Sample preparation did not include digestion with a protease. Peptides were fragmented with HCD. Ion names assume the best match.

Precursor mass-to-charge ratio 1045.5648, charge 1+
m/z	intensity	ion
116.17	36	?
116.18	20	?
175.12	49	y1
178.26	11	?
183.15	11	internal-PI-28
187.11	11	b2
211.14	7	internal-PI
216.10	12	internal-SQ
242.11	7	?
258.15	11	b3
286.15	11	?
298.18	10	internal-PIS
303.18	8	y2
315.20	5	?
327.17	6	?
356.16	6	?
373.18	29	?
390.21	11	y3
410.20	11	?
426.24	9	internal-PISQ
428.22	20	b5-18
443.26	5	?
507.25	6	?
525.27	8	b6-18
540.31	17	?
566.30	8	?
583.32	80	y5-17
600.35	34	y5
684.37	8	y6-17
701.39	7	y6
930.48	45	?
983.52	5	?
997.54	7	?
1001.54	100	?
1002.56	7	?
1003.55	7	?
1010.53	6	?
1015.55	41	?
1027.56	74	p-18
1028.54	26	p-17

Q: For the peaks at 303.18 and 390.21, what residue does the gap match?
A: Gap: 87.03 | Match: serine (S) | Residue mass: 87.03

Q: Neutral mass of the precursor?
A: Computed: 1044.558 Da. Method: (m/z − 1.00728) × 1.

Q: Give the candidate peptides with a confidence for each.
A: SVASTPISQR - 99%

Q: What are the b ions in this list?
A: b2 and b3.

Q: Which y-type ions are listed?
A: y1, y2, y3, y5 and y6.

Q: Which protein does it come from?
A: Nucleolar and spindle-associated protein 1 (NUSAP1, Q9BXS6), residues 240 to 249.